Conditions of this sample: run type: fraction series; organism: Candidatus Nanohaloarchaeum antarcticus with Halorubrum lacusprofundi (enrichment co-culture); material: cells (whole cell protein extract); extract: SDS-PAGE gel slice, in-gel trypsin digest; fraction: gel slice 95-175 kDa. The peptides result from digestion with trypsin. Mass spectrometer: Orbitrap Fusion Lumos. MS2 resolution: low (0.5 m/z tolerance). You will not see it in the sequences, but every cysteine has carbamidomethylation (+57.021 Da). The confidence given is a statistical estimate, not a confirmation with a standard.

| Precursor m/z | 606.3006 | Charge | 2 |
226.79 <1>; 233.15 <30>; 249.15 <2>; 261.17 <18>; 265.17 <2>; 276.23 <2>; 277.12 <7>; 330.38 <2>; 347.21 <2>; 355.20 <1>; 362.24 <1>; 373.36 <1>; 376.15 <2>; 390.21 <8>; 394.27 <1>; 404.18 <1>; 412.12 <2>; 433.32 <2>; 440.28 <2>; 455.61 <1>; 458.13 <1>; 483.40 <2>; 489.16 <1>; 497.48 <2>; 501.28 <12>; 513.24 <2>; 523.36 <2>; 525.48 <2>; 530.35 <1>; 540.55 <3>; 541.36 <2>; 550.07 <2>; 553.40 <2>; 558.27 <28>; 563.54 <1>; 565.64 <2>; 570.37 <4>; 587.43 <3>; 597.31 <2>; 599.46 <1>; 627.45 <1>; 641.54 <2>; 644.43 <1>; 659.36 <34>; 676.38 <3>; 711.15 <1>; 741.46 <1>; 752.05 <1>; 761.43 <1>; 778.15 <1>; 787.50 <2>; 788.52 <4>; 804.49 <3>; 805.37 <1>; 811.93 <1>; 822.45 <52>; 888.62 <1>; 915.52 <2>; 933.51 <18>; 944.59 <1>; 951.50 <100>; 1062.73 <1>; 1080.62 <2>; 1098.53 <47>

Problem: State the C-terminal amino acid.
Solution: That is lysine (K).

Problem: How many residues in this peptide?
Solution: The peptide is 11 residues long.

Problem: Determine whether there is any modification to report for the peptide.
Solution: Modifications to report: none.

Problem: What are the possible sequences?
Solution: IFEYTGPGAEK, 99%

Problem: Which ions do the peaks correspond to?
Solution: 276.23 (y2); 501.28 (y5); 558.27 (y6); 659.36 (y7); 822.45 (y8); 951.50 (y9); 1098.53 (y10); 261.17 (b2); 390.21 (b3); 804.49 (y8-H2O); 933.51 (y9-H2O); 1080.62 (y10-H2O); 233.15 (a2)